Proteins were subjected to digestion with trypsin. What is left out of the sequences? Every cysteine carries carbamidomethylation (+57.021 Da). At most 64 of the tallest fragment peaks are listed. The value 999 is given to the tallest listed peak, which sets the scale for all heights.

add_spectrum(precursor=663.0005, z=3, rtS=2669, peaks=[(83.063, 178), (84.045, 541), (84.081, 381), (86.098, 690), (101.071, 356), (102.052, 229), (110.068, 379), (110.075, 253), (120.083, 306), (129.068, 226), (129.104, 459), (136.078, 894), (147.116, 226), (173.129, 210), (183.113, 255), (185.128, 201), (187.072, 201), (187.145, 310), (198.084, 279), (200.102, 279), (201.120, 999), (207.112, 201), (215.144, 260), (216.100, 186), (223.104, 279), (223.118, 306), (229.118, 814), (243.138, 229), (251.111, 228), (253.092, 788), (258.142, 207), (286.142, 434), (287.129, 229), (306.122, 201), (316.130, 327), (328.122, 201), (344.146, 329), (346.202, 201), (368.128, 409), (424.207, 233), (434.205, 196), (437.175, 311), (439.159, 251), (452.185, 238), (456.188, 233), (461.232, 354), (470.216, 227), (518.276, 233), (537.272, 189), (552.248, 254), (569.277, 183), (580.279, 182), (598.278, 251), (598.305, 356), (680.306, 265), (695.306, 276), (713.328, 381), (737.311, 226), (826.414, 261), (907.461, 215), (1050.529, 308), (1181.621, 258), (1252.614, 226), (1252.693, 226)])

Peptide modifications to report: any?
Nope.

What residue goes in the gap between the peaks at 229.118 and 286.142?
The distance between the peaks is 57.024, which fits the residue mass of glycine (G), 57.021.

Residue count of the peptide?
18 amino acid residues.

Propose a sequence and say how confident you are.
1) VEGAQSYALELIDHDAQK: very strong

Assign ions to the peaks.
| m/z | ion |
|---|---|
| 84.05 | E-H2O immonium |
| 84.08 | K-NH3 immonium |
| 86.10 | L/I immonium |
| 101.07 | Q immonium |
| 110.08 | H immonium |
| 129.10 | y1-H2O+ |
| 136.08 | Y immonium |
| 147.12 | y1+ |
| 201.12 | a2+ |
| 229.12 | b2+ |
| 258.14 | a3+ |
| 286.14 | b3+ |
| 346.20 | y3+ |
| 439.16 | int. DHDA |
| 461.23 | y4+ |
| 580.28 | y5-H2O+ |
| 598.31 | y5+ |
| 695.31 | y6-H2O+ |
| 713.33 | y6+ |
| 826.41 | y7+ |
| 1050.53 | y9-H2O+ |
| 1181.62 | y10+ |